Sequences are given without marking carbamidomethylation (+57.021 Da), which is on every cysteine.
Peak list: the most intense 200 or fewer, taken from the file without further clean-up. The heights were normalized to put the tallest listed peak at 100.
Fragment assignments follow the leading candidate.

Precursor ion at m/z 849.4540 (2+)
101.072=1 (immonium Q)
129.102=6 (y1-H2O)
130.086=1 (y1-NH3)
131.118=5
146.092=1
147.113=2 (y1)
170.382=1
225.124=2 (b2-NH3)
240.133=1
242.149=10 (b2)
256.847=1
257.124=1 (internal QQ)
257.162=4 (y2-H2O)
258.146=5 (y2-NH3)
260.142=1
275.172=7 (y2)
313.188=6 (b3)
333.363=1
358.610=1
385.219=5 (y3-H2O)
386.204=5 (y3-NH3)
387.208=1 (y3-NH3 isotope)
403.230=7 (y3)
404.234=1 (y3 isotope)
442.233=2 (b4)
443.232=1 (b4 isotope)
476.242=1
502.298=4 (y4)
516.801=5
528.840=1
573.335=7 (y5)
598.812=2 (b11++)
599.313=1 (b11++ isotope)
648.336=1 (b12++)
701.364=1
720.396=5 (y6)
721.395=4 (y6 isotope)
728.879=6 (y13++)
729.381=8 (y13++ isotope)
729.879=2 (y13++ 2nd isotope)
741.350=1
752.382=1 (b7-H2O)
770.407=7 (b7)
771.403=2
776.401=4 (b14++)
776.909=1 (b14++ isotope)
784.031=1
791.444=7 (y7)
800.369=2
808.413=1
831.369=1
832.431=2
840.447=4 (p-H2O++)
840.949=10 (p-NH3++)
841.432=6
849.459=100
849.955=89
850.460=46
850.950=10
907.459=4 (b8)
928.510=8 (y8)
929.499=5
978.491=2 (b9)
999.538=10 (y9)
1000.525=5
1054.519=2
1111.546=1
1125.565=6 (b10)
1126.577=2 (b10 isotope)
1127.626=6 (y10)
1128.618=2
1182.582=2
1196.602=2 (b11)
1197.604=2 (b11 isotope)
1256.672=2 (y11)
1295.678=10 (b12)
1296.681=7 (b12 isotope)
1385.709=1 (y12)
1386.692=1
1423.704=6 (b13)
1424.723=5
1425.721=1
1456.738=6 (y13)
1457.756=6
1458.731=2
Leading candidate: LQAEEKAHAFAVQQK (very high)
Mods: none | Formula: C75H120N22O23 | Monoisotopic mass: 1696.8897 Da | Cleavages seen: 13 of 14 | Protein: Plectin (PLEC, Q15149) | Position in protein: 2184-2198

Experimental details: In terms of species, the sample is from Homo sapiens. Conditions of this sample: strain: HCC1143; material: cells; extract: HLA class I bound peptides (immunoprecipitation); method: Q Exactive. How were the ions fragmented? By HCD.